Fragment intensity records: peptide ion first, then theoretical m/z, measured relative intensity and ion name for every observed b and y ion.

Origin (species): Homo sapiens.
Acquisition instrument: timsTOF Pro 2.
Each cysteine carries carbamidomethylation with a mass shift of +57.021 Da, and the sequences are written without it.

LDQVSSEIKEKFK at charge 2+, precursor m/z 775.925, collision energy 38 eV
422.276,57 [y3];
543.277,72 [b5];
679.414,71 [y5];
792.498,100 [y6];
1000.531,61 [b9];
1008.572,44 [y8];
1095.604,90 [y9];
1129.573,20 [b10];
1194.673,29 [y10];
1257.668,69 [b11]

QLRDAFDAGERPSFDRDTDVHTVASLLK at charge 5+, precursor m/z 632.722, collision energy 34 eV
260.197,83 [y2];
460.313,48 [y4];
484.300,100 [y9++];
531.350,74 [y5];
630.419,73 [y6];
722.352,48 [b13++];
731.466,24 [y7];
846.410,38 [b7]

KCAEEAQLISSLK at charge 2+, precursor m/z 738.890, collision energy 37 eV
289.133,73 [b2];
347.229,61 [y3];
489.213,92 [b4];
618.255,100 [b5];
689.292,41 [b6];
817.351,62 [b7];
859.525,62 [y8];
930.435,92 [b8];
1188.647,26 [y11];
1330.667,64 [b12];
1348.678,56 [y12]

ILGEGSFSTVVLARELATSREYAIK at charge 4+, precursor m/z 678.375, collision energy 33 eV
260.197,71 [y2];
413.239,57 [b4];
494.297,55 [y4];
704.361,58 [b7];
718.896,64 [y12++];
810.957,77 [y14++];
860.491,73 [y15++];
866.473,96 [y7];
991.509,66 [b10];
1004.065,56 [y18++];
1077.599,100 [y19++];
1121.115,31 [y20++];
1149.626,49 [y21++];
1151.642,37 [y10];
1242.658,71 [y23++]

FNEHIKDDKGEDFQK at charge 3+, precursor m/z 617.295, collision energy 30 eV
262.119,46 [b2];
426.217,6 [y7++];
483.730,62 [y8++];
500.230,67 [b8++];
528.220,45 [b4];
541.243,58 [y9++];
657.310,7 [b11++];
714.823,56 [b12++];
723.331,9 [y6];
730.362,100 [y12++];
788.357,44 [b13++];
851.426,15 [y7];
884.426,47 [b7];
1209.575,44 [y10]

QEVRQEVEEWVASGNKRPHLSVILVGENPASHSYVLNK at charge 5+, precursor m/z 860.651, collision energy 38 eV
258.108,42 [b2];
430.735,100 [y7++];
509.769,81 [y9++];
558.296,68 [y10++];
564.270,82 [b9++];
615.317,53 [y11++];
657.310,81 [b10++];
706.844,81 [b11++];
723.404,54 [y6];
814.426,29 [y15++];
860.462,81 [y7];
869.448,60 [b7];
947.495,70 [y8];
1115.584,39 [y10];
1127.533,55 [b9];
1215.666,41 [y22++];
1313.612,33 [b10];
1415.691,36 [y13]

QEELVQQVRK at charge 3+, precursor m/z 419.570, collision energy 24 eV
258.108,100 [b2];
303.214,65 [y2];
387.151,26 [b3];
402.282,68 [y3];
435.780,86 [y7++];
500.235,54 [b4];
500.301,68 [y8++];
530.341,65 [y4];
564.822,83 [y9++];
658.399,79 [y5];
757.468,77 [y6]

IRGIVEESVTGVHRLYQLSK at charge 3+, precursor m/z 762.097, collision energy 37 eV
399.229,47 [b7++];
442.745,80 [b8++];
492.280,100 [b9++];
620.848,61 [b12++];
651.370,63 [y11++];
668.409,44 [b6];
689.378,67 [b13++];
744.420,42 [y13++];
751.435,57 [y6];
767.428,43 [b14++];
884.484,27 [b8];
969.531,38 [b17++];
1026.073,72 [b18++];
1044.595,24 [y8];
1069.589,53 [b19++];
1084.600,25 [b10];
1141.621,22 [b11];
1301.732,16 [y11]

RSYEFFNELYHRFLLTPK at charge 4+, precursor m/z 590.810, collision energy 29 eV
345.213,40 [y3];
407.204,31 [b3];
415.695,43 [b6++];
458.297,25 [y4];
536.246,87 [b4];
537.238,42 [b8++];
571.381,23 [y5];
587.840,56 [y9++];
644.382,75 [y10++];
683.315,100 [b5];
708.904,38 [y11++];
718.450,36 [y6];
765.925,26 [y12++];
830.383,34 [b6];
839.459,48 [y13++];
895.426,39 [b13++];
944.426,37 [b7];
951.968,28 [b14++];
977.515,24 [y15++];
1073.469,23 [b8];
1174.673,24 [y9];
1186.553,23 [b9]